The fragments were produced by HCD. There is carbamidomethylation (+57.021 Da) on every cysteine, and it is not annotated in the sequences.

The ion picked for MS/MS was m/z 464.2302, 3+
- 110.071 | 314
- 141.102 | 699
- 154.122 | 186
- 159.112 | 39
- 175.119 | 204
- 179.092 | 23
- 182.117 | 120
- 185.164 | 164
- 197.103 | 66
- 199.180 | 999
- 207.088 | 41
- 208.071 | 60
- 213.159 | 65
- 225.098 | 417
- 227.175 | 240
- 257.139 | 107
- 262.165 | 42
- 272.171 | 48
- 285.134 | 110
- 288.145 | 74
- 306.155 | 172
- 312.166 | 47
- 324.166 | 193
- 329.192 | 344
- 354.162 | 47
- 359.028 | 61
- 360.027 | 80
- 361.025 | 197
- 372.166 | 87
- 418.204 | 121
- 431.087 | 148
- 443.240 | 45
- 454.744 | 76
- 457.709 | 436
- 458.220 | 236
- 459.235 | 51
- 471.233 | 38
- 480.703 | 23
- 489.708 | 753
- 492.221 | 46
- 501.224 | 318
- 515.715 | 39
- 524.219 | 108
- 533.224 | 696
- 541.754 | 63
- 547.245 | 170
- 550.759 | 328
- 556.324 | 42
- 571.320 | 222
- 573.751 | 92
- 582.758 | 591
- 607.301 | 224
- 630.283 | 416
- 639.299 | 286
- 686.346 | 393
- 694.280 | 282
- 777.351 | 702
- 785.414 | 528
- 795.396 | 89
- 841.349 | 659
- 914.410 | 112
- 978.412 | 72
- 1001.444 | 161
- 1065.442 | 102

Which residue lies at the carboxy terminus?
Arginine (R)

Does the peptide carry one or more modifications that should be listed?
Yes. Modification list: oxidation on M7.

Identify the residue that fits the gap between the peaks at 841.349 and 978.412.
Gap 137.063: histidine (H), residue mass 137.059.

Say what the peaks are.
175.119,y1 +R
418.204,y3 +NE
547.245,y4 +E
694.280,y5 +M(ox)
841.349,y6 +F
978.412,y7 +H
489.708,y7++
1065.442,y8 +S
533.224,y8++
582.758,y9++ +V
639.299,y10++ +L
227.175,b2 +LL
630.283,y5-CH4SO
777.351,y6-CH4SO
914.410,y7-CH4SO
457.709,y7-CH4SO++
480.703,y7-H2O++
1001.444,y8-CH4SO
501.224,y8-CH4SO++
524.219,y8-H2O++
550.759,y9-CH4SO++
573.751,y9-H2O++
607.301,y10-CH4SO++
199.180,a2
185.164,internal-LV-CO
197.103,internal-SH-CO
207.088,internal-SH-H2O
213.159,internal-LV
225.098,internal-SH
257.139,internal-HF-CO
285.134,internal-HF
306.155,internal-VSH-H2O
324.166,internal-VSH
372.166,internal-SHF
471.233,internal-VSHF
110.071,immonium H

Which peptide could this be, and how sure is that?
LLVSHFM(ox)ENER - firm

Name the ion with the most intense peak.
The ion at m/z 199.180 is a2, corresponding to the first 2 residues (LL), charge 1+, minus CO.

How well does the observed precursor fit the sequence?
-1.7 ppm, based on a calculated m/z of 464.2310.